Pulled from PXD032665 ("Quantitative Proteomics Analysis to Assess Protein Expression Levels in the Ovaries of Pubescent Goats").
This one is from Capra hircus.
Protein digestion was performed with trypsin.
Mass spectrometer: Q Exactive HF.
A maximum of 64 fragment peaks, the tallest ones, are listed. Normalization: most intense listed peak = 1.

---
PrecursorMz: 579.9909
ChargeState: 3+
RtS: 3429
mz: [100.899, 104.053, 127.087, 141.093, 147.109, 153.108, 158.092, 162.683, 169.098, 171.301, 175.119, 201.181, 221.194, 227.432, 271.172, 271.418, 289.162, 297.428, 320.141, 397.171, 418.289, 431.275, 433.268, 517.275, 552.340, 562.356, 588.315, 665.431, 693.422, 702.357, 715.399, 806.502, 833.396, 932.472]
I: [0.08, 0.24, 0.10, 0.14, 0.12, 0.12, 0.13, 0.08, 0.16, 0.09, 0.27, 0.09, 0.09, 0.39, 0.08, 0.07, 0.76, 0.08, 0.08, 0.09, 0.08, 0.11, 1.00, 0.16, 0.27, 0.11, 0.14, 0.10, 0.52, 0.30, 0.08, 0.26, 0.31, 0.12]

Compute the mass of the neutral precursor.
The neutral mass is 1736.951 Da, from (m/z − 1.00728) × 3.

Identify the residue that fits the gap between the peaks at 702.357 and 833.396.
That is a gap of 131.039, so it matches methionine (M) (residue mass 131.040).

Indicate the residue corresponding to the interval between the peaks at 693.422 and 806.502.
Gap: 113.080 | Match: leucine or isoleucine (L/I) | Residue mass: 113.084

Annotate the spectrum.
| m/z | ion |
|---|---|
| 433.27 | b1 |
| 289.16 | y2 |
| 693.42 | b3 |
| 833.40 | y7 |
| 702.36 | y6 |
| 552.34 | a2 |
| 175.12 | y1 |
| 806.50 | b4 |
| 104.05 | M immonium |
| 517.28 | y4 |
| 588.32 | y5 |
| 158.09 | y1-NH3 |
| 932.47 | y8 |
| 665.43 | a3 |

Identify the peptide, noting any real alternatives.
(itraq8)-QFILVMNALDNR [99%]